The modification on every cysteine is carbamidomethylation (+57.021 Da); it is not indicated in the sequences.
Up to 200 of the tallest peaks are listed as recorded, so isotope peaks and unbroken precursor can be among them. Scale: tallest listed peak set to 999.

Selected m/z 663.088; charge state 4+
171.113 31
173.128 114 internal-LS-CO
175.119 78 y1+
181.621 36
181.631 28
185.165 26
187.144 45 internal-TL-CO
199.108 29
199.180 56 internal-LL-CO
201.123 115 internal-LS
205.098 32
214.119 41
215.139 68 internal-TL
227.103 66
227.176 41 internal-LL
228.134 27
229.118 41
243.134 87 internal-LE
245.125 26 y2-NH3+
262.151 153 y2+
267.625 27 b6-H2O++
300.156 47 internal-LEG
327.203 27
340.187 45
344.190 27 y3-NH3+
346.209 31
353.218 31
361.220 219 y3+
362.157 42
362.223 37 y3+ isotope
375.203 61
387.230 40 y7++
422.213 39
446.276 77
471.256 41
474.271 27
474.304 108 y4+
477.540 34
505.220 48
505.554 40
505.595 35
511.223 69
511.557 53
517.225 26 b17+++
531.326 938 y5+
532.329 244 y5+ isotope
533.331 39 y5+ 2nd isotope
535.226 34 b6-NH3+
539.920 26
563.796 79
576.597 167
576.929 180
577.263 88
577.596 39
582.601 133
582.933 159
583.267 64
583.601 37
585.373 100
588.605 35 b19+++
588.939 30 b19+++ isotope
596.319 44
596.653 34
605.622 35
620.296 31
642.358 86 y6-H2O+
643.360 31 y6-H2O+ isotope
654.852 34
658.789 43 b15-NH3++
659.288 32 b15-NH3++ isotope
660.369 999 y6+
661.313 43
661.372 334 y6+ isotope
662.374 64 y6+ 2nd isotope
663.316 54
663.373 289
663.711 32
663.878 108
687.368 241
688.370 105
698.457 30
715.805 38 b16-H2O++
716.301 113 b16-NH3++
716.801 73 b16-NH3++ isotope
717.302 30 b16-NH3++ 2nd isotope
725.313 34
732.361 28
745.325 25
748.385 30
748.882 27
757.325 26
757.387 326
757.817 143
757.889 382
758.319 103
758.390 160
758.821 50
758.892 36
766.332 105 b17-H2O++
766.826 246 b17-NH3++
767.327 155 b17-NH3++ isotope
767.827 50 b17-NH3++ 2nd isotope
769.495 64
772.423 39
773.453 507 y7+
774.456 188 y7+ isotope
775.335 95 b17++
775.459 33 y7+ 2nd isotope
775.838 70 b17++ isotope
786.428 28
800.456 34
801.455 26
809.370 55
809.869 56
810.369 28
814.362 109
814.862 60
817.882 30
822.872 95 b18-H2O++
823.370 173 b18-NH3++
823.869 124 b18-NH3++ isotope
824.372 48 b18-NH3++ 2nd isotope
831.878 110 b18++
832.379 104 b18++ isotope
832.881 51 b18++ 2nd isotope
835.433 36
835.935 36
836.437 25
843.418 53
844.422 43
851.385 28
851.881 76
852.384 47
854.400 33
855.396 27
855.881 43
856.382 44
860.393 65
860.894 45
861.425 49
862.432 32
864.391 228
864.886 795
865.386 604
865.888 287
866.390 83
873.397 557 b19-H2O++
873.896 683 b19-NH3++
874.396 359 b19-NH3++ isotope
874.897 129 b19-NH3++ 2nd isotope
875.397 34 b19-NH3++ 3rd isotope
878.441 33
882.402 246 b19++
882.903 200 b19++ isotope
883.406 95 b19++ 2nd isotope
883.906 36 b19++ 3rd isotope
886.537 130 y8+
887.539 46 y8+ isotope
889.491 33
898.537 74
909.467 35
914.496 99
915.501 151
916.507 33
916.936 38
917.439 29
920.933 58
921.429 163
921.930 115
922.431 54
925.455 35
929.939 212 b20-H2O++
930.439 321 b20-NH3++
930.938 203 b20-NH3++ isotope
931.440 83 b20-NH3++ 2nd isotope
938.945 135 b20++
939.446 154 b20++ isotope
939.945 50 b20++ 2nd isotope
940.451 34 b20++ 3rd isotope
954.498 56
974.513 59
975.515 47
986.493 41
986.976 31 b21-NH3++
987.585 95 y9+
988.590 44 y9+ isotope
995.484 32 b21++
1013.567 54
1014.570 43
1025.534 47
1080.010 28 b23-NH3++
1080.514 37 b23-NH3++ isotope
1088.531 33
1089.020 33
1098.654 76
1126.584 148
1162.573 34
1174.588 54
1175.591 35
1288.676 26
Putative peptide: QGATGHGGGSGLSHEDTLTLLEGLVSR (very likely)
Calculated mass: 2648.3154 Da; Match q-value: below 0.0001; Taxon: Cricetulus griseus; Order not shown by the fragments: Q1-T17
Probable co-eluting peptide: GLFGVPELSTAEGFHVAQK, 3+, precursor 663.02. Ions: b2+ 171.113, y3+ 346.209, b4+ 375.203, b5+ 474.271, y7+ 786.428, y11+ 1174.588

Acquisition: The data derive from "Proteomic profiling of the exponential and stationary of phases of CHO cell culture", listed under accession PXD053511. Sample source (organism): Cricetulus griseus. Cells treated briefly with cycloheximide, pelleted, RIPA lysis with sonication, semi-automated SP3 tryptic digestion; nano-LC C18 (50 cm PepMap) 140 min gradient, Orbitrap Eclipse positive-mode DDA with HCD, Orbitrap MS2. Conditions of this sample: strain: CHO-K1GS (non-antibody producing); material: cell pellet; medium: CD FortiCHO with 4 mM L-glutamine; treatment: cycloheximide before harvest; dose: 100 µg/ml for 5 min; time: 96 h (exponential phase). Enzyme used for proteolysis: trypsin. Spectra from Orbitrap Eclipse, fragmentation method HCD.